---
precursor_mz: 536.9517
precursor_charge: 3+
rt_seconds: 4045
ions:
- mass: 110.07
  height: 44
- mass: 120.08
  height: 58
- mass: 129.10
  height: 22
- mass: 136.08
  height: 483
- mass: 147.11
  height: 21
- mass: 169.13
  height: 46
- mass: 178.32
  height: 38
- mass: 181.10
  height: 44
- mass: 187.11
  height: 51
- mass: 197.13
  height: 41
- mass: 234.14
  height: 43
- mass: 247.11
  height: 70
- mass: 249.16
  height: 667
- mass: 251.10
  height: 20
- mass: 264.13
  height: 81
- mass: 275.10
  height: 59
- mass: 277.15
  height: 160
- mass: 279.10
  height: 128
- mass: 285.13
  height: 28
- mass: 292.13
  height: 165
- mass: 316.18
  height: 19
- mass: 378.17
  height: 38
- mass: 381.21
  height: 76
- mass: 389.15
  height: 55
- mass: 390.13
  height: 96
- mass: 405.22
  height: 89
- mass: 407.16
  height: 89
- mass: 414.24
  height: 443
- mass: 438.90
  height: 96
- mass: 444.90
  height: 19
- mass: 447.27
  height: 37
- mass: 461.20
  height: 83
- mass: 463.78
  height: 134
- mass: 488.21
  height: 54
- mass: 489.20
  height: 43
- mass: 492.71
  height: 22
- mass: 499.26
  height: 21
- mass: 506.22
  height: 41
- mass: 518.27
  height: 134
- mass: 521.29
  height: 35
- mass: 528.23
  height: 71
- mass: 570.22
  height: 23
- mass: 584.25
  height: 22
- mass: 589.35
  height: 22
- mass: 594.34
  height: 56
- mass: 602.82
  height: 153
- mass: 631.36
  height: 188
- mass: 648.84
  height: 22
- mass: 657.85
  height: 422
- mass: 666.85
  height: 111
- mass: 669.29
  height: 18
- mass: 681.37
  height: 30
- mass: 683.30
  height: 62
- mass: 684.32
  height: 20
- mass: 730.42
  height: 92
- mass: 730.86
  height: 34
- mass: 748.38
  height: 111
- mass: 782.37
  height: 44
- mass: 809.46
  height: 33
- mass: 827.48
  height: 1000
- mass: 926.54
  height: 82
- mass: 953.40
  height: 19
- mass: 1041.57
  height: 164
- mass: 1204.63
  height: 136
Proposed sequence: LYQYDVPVLHFSK (high, 99%)
Monoisotopic mass: 1607.8348 Da; Matched intensity: 86%; Bonds covered: 12 of 12; Protein match: Glutaredoxin-like protein (AAT19DRAFT_13821, A0A2T0A9Y7); Location: 64-76; Precursor neutral mass: 1607.833 Da; Residues whose order the peaks leave open: none
Fragment ions: imm H 110.07; imm F 120.08; y1-H2O 129.10; imm Y 136.08; y1 147.11; internal VP-CO 169.13; internal VP 197.13; y2 234.14; a2 249.16; internal YD-CO 251.10; internal YQ-CO 264.13; b2 277.15; internal YD 279.10; internal HF 285.13; internal YQ 292.13; y5(2+) 316.18; internal YDV 378.17; y3 381.21; b3 405.22; internal QYD 407.16; y7(2+) 414.24; y11(3+) 444.90; internal PVLH 447.27; y8(2+) 463.78; y12(3+) 499.26; internal QYDV 506.22; y4 518.27; y9(2+) 521.29; internal YQYD 570.22; internal PVLHF 594.34; y10(2+) 602.82; y5 631.36; y11-H2O(2+) 657.85; y11(2+) 666.85; internal PVLHFS 681.37; b5 683.30; y6 730.42; y12(2+) 748.38; b6 782.37; y7-H2O 809.46; y7 827.48; y8 926.54; y9 1041.57; y10 1204.63

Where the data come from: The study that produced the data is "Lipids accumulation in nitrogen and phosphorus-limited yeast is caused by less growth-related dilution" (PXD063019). The study's record names Yarrowia lipolytica and Rhodotorula toruloides. The sample: strain: IFO0880; material: cells; method: label-free data-dependent acquisition, Orbitrap Fusion Lumos. Peptides were generated by digestion with trypsin. Fragment ions were generated by HCD.